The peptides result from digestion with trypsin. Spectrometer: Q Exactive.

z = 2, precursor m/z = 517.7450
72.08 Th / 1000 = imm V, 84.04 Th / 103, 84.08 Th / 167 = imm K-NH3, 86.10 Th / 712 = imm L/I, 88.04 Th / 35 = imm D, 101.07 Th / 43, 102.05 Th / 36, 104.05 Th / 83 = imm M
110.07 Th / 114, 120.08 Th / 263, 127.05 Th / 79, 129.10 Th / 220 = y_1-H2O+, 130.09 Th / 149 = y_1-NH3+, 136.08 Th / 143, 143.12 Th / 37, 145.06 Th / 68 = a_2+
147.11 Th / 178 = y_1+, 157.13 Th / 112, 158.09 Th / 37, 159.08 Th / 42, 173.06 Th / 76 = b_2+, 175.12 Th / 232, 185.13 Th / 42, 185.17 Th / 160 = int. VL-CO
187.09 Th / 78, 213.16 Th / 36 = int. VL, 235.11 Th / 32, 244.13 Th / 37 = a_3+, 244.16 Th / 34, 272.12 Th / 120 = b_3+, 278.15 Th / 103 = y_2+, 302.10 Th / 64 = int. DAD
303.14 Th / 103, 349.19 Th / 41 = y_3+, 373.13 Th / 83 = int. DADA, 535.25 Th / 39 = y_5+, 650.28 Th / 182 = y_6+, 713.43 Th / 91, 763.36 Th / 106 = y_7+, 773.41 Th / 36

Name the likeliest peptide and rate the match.
GDVLDADAMK
Estimated confidence: 99%
Other possibilities: -

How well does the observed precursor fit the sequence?
The calculated m/z comes out at 517.7448, for an error of +0.4 ppm.